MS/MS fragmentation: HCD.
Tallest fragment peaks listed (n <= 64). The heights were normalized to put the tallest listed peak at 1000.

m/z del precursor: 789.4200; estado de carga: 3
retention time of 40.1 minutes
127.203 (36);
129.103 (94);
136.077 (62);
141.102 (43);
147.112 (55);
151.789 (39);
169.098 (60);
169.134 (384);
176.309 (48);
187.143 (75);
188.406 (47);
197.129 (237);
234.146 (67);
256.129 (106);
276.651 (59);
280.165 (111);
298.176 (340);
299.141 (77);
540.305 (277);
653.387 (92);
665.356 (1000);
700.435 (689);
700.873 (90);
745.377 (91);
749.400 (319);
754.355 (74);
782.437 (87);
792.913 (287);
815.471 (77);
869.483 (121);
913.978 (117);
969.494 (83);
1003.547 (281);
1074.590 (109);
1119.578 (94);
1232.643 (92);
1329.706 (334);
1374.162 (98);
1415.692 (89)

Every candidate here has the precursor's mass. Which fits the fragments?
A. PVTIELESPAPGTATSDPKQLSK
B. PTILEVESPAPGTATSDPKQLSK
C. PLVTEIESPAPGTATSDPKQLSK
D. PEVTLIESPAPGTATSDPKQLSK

PVTIELESPAPGTATSDPKQLSK, listed as A.

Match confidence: 99%
Peak annotations: 147.112 y1; 234.146 y2; 700.435 y6; 815.471 y7; 1003.547 y9; 1074.590 y10; 1232.643 y12; 1329.706 y13; 665.356 y13 2+; 700.873 y14 2+; 749.400 y15 2+; 792.913 y16 2+; 913.978 y18 2+; 197.129 b2; 298.176 b3; 540.305 b5; 653.387 b6; 782.437 b7; 129.103 y1-H2O; 969.494 y19-H2O 2+; 280.165 b3-H2O; 169.134 a2; 141.102 internal PA-CO; 169.098 internal PA; 256.129 internal SPA